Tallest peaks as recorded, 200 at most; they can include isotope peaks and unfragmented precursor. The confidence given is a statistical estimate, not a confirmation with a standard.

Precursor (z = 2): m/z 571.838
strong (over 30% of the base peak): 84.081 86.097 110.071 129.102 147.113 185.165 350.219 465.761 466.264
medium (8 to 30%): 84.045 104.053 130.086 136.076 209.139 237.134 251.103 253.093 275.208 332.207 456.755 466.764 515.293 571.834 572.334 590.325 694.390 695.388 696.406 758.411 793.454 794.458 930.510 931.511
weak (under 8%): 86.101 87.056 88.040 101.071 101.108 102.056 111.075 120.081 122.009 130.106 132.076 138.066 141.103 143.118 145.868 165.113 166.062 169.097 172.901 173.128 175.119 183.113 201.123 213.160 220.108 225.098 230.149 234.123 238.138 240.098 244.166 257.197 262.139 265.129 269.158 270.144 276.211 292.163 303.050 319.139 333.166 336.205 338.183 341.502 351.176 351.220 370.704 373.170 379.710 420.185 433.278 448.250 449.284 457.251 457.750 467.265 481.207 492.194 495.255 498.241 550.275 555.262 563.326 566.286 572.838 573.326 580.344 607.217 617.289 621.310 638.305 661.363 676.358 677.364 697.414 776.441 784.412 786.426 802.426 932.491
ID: LVHVNFGTKK (0.99)
Formula: C53H87N15O13
Intensity explained: 73%
Bond coverage: 8 of 9
Observed mass: 1141.661 Da
Residues whose order the peaks leave open: G7-T8
Fragment annotation: {"129.102": "y1-H2O", "110.071": "imm H", "465.761": "y8^2+", "84.081": "imm K-NH3", "466.264": "y8^2+ isotope", "86.097": "imm L/I", "350.219": "b3", "185.165": "a2", "147.113": "y1", "237.134": "internal VH", "793.454": "y7", "694.390": "y6", "209.139": "internal VH-CO", "130.086": "y1-NH3", "571.834": "parent^2+", "930.510": "y8", "794.458": "y7 isotope", "931.511": "y8 isotope", "466.764": "y8^2+ 2nd isotope", "695.388": "y6 isotope", "456.755": "y8-H2O^2+", "275.208": "y2", "515.293": "y9^2+", "332.207": "b3-H2O", "572.334": "parent^2+ isotope", "120.081": "imm F", "433.278": "y4", "677.364": "y6-NH3", "351.220": "b3 isotope", "111.075": "imm H isotope", "230.149": "internal TK", "580.344": "y5", "130.106": "y1-H2O isotope", "776.441": "y7-NH3", "449.284": "b4", "572.838": "parent^2+ 2nd isotope", "467.265": "y8^2+ 3rd isotope", "420.185": "internal NFGT", "457.251": "y8-NH3^2+", "563.326": "b5", "238.138": "internal VH isotope", "213.160": "b2", "319.139": "internal NFG", "101.108": "imm K", "276.211": "y2 isotope", "257.197": "y2-H2O", "336.205": "internal VHV", "351.176": "internal HVN", "457.750": "y8-NH3^2+ isotope", "87.056": "imm N"}

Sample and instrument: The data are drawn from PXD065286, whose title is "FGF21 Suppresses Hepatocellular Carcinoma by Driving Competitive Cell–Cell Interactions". Taxonomy: Canis lupus familiaris. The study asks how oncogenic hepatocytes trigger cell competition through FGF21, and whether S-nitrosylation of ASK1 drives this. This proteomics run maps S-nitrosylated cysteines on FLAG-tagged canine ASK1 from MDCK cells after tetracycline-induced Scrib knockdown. Conditions of this sample: strain: MDCK; material: cells; genotype: FLAG-tagged ASK1 stable expression with tetracycline-inducible Scrib shRNA; extract: biotin switch, anti-FLAG immunoprecipitation of ASK1, trypsin digest. The peptides result from digestion with trypsin. MS/MS acquired on Q Exactive.